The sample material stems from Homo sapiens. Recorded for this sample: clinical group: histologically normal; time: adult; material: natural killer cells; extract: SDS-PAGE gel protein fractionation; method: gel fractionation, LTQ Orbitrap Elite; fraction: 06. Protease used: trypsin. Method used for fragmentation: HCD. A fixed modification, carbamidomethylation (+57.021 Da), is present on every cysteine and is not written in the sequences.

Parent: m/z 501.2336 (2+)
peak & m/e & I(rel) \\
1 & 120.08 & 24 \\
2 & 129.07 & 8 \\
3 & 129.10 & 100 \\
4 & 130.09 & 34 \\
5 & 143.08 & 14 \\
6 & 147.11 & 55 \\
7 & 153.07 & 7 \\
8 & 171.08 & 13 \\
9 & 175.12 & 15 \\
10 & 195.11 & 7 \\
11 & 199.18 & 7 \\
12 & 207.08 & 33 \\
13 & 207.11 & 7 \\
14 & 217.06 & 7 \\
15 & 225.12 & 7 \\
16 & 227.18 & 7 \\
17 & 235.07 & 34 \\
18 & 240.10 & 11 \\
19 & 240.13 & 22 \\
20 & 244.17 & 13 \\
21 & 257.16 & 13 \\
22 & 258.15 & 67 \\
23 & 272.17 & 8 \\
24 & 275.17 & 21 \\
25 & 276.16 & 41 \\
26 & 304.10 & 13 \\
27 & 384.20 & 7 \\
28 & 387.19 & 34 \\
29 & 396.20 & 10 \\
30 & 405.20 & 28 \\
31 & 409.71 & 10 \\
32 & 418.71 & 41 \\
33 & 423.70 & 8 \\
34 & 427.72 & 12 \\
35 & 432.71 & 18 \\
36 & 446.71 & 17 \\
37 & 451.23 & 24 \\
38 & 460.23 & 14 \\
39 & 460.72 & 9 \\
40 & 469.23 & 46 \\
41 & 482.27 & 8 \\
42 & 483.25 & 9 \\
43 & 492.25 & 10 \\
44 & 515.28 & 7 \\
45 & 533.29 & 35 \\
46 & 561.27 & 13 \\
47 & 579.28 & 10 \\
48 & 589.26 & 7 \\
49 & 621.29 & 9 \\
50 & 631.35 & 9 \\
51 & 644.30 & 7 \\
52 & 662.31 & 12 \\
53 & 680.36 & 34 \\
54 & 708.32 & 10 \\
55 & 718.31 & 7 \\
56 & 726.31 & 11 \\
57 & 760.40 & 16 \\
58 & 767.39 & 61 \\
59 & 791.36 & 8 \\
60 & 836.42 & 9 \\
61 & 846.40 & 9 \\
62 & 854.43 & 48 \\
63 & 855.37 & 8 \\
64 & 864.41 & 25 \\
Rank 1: M[Oxidation]SSFKEEK (firm)
Elemental formula: C42H68N10O16S
Bond coverage: 7 of 7
From protein: Scaffold attachment factor B2 (SAFB2, Q14151)
Protein positions: 381-388
Taxon: Homo sapiens
Measured neutral mass: 1000.453 Da
Residues the ladder does not order: none
Fragment ions: y1 at 147.11, y2 at 276.16, y3 at 405.20, y4 at 533.29, y5 at 680.36, y6 at 767.39, y6++ at 384.20, y7 at 854.43, y7++ at 427.72, b2 at 235.07, b6 at 726.31, y1-H2O at 129.10, y1-NH3 at 130.09, y2-H2O at 258.15, y3-H2O at 387.19, y4-H2O at 515.28, y7-H2O at 836.42, y7-H2O++ at 418.71, b2-CH4SO at 171.08, b2-H2O at 217.06, b3-H2O at 304.10, b6-CH4SO at 662.31, b7-CH4SO at 791.36, a2 at 207.08, parent-CH4SO++ at 469.23, imm(F) at 120.08